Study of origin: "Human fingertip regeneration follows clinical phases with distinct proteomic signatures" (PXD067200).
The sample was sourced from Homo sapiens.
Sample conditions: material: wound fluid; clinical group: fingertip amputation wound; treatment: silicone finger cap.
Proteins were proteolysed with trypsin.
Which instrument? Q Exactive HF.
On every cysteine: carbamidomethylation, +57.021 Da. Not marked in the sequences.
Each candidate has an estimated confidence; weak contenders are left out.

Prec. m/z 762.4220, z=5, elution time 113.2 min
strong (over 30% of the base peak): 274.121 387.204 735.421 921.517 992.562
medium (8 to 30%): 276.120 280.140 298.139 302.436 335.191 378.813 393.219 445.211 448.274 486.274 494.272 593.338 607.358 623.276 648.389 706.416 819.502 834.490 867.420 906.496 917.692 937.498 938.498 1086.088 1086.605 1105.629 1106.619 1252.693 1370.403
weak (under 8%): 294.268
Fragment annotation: 274.121 [b2], 280.140 [int. AAH], 298.139 [int. PAE], 335.191 [y3], 387.204 [b3], 448.274 [y4], 486.274 [b4], 648.389 [y6], 735.421 [y7], 834.490 [y8], 921.517 [y9], 992.562 [y10], 1086.088 [y21^2], 1105.629 [y11], 1252.693 [y12]
Peptide: CLLVTLAAHLPAEFTPAVHASLDKFLASVSTVLTSK, probability 90%
Modifications: only the fixed ones; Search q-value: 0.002; Protein: Hemoglobin subunit alpha (HBA1, P69905); Location: 105-140; Species: Homo sapiens; Stretches of unproven order: C1-L2, T5-T15, P16-K24, T31-V32, T34-K36